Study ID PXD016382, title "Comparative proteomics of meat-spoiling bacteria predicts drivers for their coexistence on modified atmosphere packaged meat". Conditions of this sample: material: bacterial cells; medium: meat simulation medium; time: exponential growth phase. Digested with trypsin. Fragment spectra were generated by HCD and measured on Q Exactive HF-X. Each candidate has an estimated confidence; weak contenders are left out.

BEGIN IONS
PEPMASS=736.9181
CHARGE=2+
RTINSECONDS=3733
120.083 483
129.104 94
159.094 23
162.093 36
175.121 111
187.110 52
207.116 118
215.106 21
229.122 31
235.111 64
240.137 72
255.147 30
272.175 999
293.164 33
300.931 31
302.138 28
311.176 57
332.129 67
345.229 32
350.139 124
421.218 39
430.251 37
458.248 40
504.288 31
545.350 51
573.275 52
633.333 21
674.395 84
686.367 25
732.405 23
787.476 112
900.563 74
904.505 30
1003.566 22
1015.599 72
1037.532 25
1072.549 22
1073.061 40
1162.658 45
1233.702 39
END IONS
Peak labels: 120.08: imm(F), 175.12: y1, 240.14: b2, 293.16: b3-H2O, 311.18: b3, 345.23: y3, 430.25: a4, 458.25: b4, 545.35: y5, 573.28: b5, 674.40: y6, 686.37: b6, 787.48: y7, 900.56: y8, 1015.60: y9, 1162.66: y10, 1233.70: y11
Candidate peptides:
  (pyro)-QKAFDLLETVGLR: 99%
Mods: cyclisation to pyroglutamate on the N-terminus
Elemental formula: C67H109N17O20
Calculated mass: 1471.8035 Da
Backbone bonds with an ion: 9 of 12
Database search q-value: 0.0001
Source protein: Amino acid ABC transporter ATP-binding protein (RAK27_02835, A0AAW9JVS6)
Position in protein: 117-129
Measured neutral mass: 1471.822 Da